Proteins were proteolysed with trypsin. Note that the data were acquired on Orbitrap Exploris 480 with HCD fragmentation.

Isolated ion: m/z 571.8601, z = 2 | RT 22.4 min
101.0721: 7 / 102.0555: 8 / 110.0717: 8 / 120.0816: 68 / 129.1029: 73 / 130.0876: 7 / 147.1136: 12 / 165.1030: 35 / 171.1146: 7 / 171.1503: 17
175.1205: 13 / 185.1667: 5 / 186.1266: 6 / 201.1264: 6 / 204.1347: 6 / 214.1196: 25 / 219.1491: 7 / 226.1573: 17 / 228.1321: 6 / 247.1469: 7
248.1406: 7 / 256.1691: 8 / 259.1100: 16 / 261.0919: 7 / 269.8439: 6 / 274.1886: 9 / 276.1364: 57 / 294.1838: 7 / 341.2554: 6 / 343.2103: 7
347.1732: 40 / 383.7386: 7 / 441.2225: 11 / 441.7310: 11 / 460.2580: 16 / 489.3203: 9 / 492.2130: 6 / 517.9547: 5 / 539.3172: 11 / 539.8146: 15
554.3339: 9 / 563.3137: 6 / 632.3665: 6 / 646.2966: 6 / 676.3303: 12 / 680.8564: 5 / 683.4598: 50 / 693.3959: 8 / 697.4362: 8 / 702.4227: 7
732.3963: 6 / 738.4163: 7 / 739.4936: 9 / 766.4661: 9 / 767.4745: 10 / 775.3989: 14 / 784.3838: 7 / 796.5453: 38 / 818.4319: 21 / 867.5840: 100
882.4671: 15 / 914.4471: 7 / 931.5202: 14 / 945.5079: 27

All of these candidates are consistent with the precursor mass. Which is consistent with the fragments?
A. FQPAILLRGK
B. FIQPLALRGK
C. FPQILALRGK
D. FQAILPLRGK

Selected: D, FQAILPLRGK.

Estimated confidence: 98%
Peak labels: y1 147.1136; y2 204.1347; y6 683.4598; y7 796.5453; y8 867.5840; b2 276.1364; b3 347.1732; b4 460.2580; y1-H2O 129.1029; y1-NH3 130.0876; y2-H2O 186.1266; y3-NH3 343.2103; b2-NH3 259.1100; a2 248.1406; imm Q 101.0721; imm F 120.0816
Probably co-isolated: VVGLVTDGDLR/2 at m/z 572.32, with y1 175.1205; b3 256.1691; y6 676.3303; y7 775.3989; y9 945.5079